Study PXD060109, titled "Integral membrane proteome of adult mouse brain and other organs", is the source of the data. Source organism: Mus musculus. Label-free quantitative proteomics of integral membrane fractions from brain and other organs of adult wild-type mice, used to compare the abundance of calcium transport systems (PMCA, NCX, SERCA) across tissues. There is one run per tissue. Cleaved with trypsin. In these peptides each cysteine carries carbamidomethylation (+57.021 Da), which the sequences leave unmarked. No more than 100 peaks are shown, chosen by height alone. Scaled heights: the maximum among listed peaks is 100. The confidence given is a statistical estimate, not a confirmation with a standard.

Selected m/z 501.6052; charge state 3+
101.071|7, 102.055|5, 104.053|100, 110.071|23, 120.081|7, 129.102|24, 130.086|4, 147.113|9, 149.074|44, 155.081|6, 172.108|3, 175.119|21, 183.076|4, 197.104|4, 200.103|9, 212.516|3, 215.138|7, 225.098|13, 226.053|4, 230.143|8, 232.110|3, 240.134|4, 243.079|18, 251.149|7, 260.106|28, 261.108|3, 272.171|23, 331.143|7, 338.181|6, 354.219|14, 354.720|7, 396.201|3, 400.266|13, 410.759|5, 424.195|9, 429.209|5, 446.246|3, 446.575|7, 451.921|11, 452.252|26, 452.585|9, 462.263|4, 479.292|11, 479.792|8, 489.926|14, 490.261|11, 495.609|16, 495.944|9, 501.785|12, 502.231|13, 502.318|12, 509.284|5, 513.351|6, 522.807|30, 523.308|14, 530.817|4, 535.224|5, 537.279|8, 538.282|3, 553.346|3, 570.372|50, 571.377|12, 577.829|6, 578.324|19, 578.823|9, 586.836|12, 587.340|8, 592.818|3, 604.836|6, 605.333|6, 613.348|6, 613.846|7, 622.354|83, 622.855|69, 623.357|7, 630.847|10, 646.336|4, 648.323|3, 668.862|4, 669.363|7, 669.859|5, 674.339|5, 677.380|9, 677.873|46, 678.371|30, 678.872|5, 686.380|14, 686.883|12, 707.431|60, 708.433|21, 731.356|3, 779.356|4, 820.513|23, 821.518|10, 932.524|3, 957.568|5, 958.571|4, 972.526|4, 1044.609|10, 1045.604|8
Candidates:
* MQAQSHLHGIKPR | very strong, 99%
PTMs: none
Monoisotopic mass: 1501.7936 Da
Error: +0.1 ppm
Intensity explained: 72%
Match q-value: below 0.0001
Assigned peaks: Imm-M (104.053); y11^2 (622.354); y11^2 isotope (622.855); y6 (707.431); y5 (570.372); y12-NH3^2 (677.873); y12-NH3^2 isotope (678.371); y9^2 (522.807); b2 (260.106); y2 (272.171); y7 (820.513); Imm-H (110.071); y6 isotope (708.433); y1 (175.119); y10-NH3^2 (578.324); b2-NH3 (243.079); y6^2 (354.219); y9^2 isotope (523.308); y12^2 (686.380); y3 (400.266); SH internal (225.098); y5 isotope (571.377); y10^2 (586.836); y12^2 isotope (686.883); y8^2 (479.292); y9 (1044.609); y7 isotope (821.518); QA internal (200.103); y10-NH3^2 isotope (578.823); y12-H2O^2 (677.380); AQSH internal (424.195); y10^2 isotope (587.340); y9 isotope (1045.604); y8^2 isotope (479.792); b3 (331.143); Imm-Q (101.071); y11^2 2nd isotope (623.357); HL internal (251.149); y6^2 isotope (354.720); y11-NH3^2 (613.846); y4 (513.351); y10-H2O^2 (577.829); SHL internal (338.181); y11-H2O^2 (613.348); y7^2 (410.759); y12-NH3^2 2nd isotope (678.872); y8 (957.568); b7-NH3 (779.356); y8 isotope (958.571); SH-CO internal (197.104); QA-CO internal (172.108); b2 isotope (261.108); y5-NH3 (553.346); a2 (232.110)